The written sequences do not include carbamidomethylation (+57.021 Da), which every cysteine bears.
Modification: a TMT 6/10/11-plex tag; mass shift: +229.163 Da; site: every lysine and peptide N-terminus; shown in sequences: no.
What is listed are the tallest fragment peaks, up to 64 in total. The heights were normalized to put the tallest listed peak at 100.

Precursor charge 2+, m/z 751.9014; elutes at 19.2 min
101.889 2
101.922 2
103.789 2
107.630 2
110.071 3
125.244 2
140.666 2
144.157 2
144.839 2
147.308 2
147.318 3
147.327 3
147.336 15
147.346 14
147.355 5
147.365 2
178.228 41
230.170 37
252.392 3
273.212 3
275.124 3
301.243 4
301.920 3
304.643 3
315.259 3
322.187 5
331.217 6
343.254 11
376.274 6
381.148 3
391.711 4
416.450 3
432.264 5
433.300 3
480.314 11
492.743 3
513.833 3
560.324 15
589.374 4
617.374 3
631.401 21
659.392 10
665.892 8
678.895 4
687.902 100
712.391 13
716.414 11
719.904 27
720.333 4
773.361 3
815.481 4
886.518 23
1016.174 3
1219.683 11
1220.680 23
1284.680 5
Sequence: TTQVM(+15.99)SSM(+15.99)K
Conf.: 90%
Modifications: oxidation on M5 and oxidation on M8; Formula: C56[13C]8H113N13[15N]2O21S2; Calculated mass: 1501.7886 Da; Matched intensity: 25%; Cleavages seen: 5 of 8; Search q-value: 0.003; Species: Rattus norvegicus; Precursor neutral mass: 1501.788 Da
Peak annotations:
101.889 2 n/a
101.922 2 n/a
103.789 2 n/a
107.630 2 n/a
110.071 3 n/a
125.244 2 n/a
140.666 2 n/a
144.157 2 n/a
144.839 2 n/a
147.308 2 n/a
147.318 3 n/a
147.327 3 n/a
147.336 15 n/a
147.346 14 n/a
147.355 5 n/a
147.365 2 n/a
178.228 41 n/a
230.170 37 tag ion
252.392 3 n/a
273.212 3 n/a
275.124 3 n/a
301.243 4 n/a
301.920 3 n/a
304.643 3 n/a
315.259 3 n/a
322.187 5 n/a
331.217 6 b1
343.254 11 n/a
376.274 6 y1
381.148 3 n/a
391.711 4 n/a
416.450 3 n/a
432.264 5 b2
433.300 3 n/a
480.314 11 n/a
492.743 3 n/a
513.833 3 n/a
560.324 15 b3
589.374 4 n/a
617.374 3 n/a
631.401 21 a4
659.392 10 b4
665.892 8 n/a
678.895 4 n/a
687.902 100 n/a
712.391 13 n/a
716.414 11 n/a
719.904 27 p-CH4SO++
720.333 4 n/a
773.361 3 n/a
815.481 4 n/a
886.518 23 n/a
1016.174 3 n/a
1219.683 11 n/a
1220.680 23 n/a
1284.680 5 n/a

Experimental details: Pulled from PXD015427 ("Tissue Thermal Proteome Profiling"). Species of origin: Rattus norvegicus. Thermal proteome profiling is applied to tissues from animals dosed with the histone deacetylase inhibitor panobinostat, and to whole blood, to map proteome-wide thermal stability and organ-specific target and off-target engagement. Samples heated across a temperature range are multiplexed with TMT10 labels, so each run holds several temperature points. Proteolysis: trypsin. Fragmentation was carried out by HCD, with Q Exactive as the instrument.